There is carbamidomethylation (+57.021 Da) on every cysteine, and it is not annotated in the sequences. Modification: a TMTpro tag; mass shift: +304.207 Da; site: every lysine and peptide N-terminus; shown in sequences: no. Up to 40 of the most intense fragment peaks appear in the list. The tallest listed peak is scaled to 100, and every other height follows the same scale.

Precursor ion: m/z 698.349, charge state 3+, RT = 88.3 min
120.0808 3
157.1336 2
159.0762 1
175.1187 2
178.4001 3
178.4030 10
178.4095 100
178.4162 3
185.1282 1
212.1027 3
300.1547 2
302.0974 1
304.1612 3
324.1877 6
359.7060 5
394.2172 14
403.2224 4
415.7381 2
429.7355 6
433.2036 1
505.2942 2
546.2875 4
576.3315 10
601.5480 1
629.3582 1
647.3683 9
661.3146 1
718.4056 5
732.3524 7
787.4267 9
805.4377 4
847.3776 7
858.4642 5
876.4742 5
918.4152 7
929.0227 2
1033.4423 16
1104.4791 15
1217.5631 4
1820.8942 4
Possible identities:
  AEAAASALADADADLEER, 99%
Formula: C80[13C]7H142N22[15N]2O35
Monoisotopic mass: 2092.0245 Da
Intensity explained: 43%
Cleavages seen: 16 of 17
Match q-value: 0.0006
Species: Homo sapiens
Measured neutral mass: 2092.025 Da
What each peak is: 1033.4423: y_9, 1104.4791: y_10, 576.3315: b_3, 787.4267: b_6-H2O, 647.3683: b_4, 847.3776: y_7, 918.4152: y_8, 732.3524: y_6, 876.4742: b_7, 858.4642: b_7-H2O, 718.4056: b_5, 805.4377: b_6, 546.2875: y_4, 1217.5631: y_11, 304.1612: y_2, 505.2942: b_2, 157.1336: internal AL-CO, 300.1547: internal LAD, 175.1187: y_1, 433.2036: y_3, 661.3146: y_5, 185.1282: internal AL, 302.0974: internal DAD, 629.3582: b_4-H2O, 159.0762: internal AS

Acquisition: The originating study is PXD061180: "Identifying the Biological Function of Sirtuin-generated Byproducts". Source organism: Homo sapiens. Sample conditions: strain: HCT116; material: cell lysate; extract: soluble fraction after 48-58 °C heat gradient; multiplexed treatments: water control, O-acetyl-ADP-ribose, ADP-ribose, nicotinamide, NAD, AMP (1 mM each). Enzyme: trypsin. The instrument in this experiment was Orbitrap Fusion Lumos; ions were fragmented by HCD.